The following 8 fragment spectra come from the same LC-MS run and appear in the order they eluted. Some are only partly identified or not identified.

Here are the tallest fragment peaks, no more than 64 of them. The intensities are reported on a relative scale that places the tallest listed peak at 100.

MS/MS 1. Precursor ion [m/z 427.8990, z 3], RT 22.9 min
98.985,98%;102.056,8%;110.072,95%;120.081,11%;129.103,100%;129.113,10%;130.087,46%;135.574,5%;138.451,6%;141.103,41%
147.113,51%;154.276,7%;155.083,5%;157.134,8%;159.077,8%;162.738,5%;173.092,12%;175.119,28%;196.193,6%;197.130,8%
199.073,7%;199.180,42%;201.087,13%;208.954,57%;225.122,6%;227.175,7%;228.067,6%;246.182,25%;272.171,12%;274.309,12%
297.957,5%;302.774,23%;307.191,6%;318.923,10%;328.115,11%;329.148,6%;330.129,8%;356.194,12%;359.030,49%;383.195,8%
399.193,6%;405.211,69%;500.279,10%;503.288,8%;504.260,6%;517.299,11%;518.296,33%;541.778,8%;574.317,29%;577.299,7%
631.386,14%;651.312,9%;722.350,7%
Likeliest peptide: KAEELHAAE[+57.0215]VK
Confidence in the match: low, 45%
Alternatives: KAEELH[+57.0215]AAEVK - very low, 25%
The peaks do not settle the modification site.
Fragment annotation (best match): {"y1": 147.113, "y2": 246.182, "y4": 503.288, "y5": 574.317, "y6^2": 356.194, "y9^2": 541.778, "y10^2": 577.299, "y1-H2O": 129.103, "y1-NH3": 130.087, "int(AAE[+57.0215])": 329.148, "int(AEE)": 330.129, "imm E": 102.056, "imm H": 110.072}

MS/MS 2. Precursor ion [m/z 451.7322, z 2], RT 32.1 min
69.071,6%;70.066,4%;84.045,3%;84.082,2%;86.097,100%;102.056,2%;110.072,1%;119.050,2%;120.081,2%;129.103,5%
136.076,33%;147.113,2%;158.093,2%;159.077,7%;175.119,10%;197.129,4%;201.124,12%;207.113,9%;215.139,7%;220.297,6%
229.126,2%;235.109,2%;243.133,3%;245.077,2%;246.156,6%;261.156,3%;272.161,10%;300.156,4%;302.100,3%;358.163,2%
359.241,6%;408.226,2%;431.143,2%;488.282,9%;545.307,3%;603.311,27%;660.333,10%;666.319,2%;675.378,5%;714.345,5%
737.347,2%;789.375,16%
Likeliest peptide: IE[+57.0215]DEIAR
Confidence in the match: low, 50%
Alternatives: [+57.0215]-IEDEIAR - very low, 15%; IEDE[+57.0215]IAR - very low, 10%
The peaks do not settle the modification site.
Fragment annotation (best match): {"y1": 175.119, "y2": 246.156, "y3": 359.241, "y4": 488.282, "y5": 603.311, "y6": 789.375, "b2": 300.156, "y1-NH3": 158.093, "a2": 272.161, "int(EI-CO)": 215.139, "int(EI)": 243.133, "int(DE)": 245.077, "int(E[+57.0215]D)": 302.100, "int(DEI)": 358.163, "int(E[+57.0215]DE)": 431.143, "imm E-H2O": 84.045, "imm L/I": 86.097, "imm E": 102.056}

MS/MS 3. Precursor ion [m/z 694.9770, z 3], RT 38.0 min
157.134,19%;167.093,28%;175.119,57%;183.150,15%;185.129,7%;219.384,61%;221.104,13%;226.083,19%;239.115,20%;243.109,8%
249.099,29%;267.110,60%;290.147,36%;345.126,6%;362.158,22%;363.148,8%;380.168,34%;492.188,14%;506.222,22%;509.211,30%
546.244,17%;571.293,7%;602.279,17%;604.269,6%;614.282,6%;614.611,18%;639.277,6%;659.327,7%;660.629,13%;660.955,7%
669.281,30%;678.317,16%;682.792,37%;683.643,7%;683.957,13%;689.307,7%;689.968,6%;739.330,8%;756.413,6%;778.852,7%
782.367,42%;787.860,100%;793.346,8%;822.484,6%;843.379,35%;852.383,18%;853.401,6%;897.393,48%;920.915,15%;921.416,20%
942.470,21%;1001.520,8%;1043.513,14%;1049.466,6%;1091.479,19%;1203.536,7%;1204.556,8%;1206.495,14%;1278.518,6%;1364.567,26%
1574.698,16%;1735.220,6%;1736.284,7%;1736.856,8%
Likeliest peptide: NQHEPISADH[+57.0215]DLYSEDR
Confidence in the match: moderate, 75%
Fragment annotation: {"y1": 175.119, "y2": 290.147, "y4": 506.222, "y5": 669.281, "y6": 782.367, "y7": 897.393, "y8": 1091.479, "y8^2": 546.244, "y9": 1206.495, "y10^2": 639.277, "y11": 1364.567, "y11^2": 682.792, "y12^2": 739.330, "y13": 1574.698, "y13^2": 787.860, "y14^2": 852.383, "y15^2": 920.915, "b2": 243.109, "b3": 380.168, "b4": 509.211, "y13-H2O^2": 778.852, "y14-H2O^2": 843.379, "b2-NH3": 226.083, "b3-H2O": 362.158, "b3-NH3": 363.148, "b4-NH3": 492.188, "precursor-NH3^3": 689.307, "int(HE-CO)": 239.115, "int(HE-H2O)": 249.099, "int(HE)": 267.110, "int(PISADH[+57.0215])": 678.317, "y15^2 iso1": 921.416}

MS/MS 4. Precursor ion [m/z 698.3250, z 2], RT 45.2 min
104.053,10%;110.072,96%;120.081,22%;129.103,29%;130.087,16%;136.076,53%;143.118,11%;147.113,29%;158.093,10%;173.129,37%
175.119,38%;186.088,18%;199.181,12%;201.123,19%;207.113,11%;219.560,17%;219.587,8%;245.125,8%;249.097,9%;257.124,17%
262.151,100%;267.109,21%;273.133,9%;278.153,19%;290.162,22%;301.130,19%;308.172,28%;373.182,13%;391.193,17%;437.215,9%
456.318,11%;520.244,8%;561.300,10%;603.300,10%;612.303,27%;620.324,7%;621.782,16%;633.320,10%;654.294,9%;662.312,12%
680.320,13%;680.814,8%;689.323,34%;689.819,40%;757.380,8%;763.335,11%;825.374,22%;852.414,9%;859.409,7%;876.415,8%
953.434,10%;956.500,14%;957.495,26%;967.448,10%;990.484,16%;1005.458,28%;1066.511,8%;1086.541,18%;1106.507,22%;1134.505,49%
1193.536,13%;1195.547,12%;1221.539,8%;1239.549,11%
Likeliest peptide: ANALQNELEESR, carrying a sodium ion in place of a proton (+21.982 Da) at an undetermined site
Confidence in the match: high, 90%
Fragment annotation: {"y1": 175.119, "y2": 262.151, "y3": 391.193, "y5": 633.320, "b2": 186.088, "b3": 257.124, "b7": 763.335, "b8": 876.415, "b9": 1005.458, "b10": 1134.505, "b11": 1221.539, "y2-NH3": 245.125, "y3-H2O": 373.182, "y10-NH3": 1193.536, "y11-NH3^2": 654.294, "a2": 158.093, "a10": 1106.507, "precursor-H2O^2": 689.323, "precursor-NH3^2": 689.819}

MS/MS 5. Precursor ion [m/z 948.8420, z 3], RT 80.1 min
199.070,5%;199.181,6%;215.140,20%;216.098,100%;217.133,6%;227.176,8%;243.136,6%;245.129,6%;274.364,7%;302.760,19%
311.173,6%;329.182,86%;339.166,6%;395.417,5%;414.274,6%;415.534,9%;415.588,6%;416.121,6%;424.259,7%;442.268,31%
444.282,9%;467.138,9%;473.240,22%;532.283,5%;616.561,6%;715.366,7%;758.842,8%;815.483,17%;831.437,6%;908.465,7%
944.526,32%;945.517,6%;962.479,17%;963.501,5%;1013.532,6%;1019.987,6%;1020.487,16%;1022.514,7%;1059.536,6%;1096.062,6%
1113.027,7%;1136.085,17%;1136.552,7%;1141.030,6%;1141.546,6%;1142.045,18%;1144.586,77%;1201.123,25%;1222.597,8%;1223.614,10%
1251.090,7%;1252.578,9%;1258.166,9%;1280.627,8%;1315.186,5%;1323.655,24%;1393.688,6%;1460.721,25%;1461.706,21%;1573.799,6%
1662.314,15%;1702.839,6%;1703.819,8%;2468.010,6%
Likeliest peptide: SQLILPFLDIELHTYDLGIENRDK isolated at M+2
Confidence in the match: very high, 99%
Mods: none
Chemical formula: C129H204N32O40
Matched intensity: 66%
Fragment annotation: {"y4": 532.283, "y7": 831.437, "y8": 944.526, "y9": 1059.536, "y10": 1222.597, "y11": 1323.655, "y12": 1460.721, "y13": 1573.799, "y14": 1702.839, "y15^2": 908.465, "y17^2": 1022.514, "y18^2": 1096.062, "y19^2": 1144.586, "y20^2": 1201.123, "b2": 216.098, "b3": 329.182, "b4": 442.268, "y17-H2O^2": 1013.532, "y19-NH3^2": 1136.085, "b2-NH3": 199.070, "b3-H2O": 311.173, "b4-H2O": 424.259, "a4": 414.274, "int(LI-CO)": 199.181, "int(IE-CO)": 215.140, "int(PF-CO)": 217.133, "int(LI)": 227.176, "int(IE)": 243.136, "int(PF)": 245.129, "int(PFLD)": 473.240, "int(PFLDIE)": 715.366}

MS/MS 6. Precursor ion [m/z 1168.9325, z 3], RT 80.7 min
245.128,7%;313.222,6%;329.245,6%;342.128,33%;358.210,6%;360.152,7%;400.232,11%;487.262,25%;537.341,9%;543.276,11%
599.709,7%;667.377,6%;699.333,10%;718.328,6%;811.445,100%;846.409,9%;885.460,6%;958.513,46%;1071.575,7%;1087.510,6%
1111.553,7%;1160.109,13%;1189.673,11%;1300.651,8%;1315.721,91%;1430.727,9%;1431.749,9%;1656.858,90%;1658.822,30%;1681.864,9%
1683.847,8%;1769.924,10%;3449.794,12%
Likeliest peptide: VESNLSTSNTATSLDTILPEDPFLFPQVSPQR isolated at M+1
Confidence in the match: high, 85%
Alternatives: VESNLSTSN[+0.9840]TATSLDTILPEDPFLFPQVSPQR - very low, 5%
The extra dalton could be deamidation or an isotope peak.
Mods: none
Chemical formula: C154H243N39O54
Matched intensity: 72%
Fragment annotation (best match): {"y3": 400.232, "y4": 487.262, "y7": 811.445, "y8": 958.513, "y11": 1315.721, "y12": 1430.727, "y14": 1656.858, "y15": 1769.924, "y15^2": 885.460, "b5": 543.276, "int(PF)": 245.128, "int(PED)": 342.128, "int(PFL)": 358.210, "int(PEDPFL)": 699.333}

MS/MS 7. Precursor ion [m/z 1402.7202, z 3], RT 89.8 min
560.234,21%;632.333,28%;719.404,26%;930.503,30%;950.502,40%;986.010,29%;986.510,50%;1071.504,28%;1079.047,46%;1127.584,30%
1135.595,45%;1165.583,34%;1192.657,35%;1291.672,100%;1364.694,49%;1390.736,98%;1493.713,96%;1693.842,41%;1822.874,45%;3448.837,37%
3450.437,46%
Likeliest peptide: IITIEDVQVLSHHEEVQWLLESIEAESFGQIGESALR isolated at M+1
Confidence in the match: high, 90%
Mods: none
Chemical formula: C187H294N48O62
Matched intensity: 59%
Fragment annotation: {"y6": 632.333, "y9": 930.503, "y13": 1364.694, "y14": 1493.713, "y16": 1693.842, "y17": 1822.874, "b17^2": 986.010, "b18^2": 1079.047, "b19^2": 1135.595, "b22-NH3^2": 1291.672, "b17^2 iso1": 986.510}

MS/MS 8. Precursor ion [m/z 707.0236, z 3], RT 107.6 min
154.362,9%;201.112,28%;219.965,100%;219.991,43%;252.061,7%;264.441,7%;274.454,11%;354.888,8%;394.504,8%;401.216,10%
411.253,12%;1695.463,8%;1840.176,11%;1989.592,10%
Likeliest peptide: none found

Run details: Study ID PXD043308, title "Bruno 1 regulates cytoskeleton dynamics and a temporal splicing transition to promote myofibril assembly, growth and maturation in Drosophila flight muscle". Sample from Drosophila melanogaster. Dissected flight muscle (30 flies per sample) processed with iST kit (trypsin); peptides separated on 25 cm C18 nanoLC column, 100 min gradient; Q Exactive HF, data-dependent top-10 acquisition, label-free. Sample details: material: flight muscle. Enzyme: trypsin. Acquisition details: instrument Q Exactive HF, fragmentation HCD.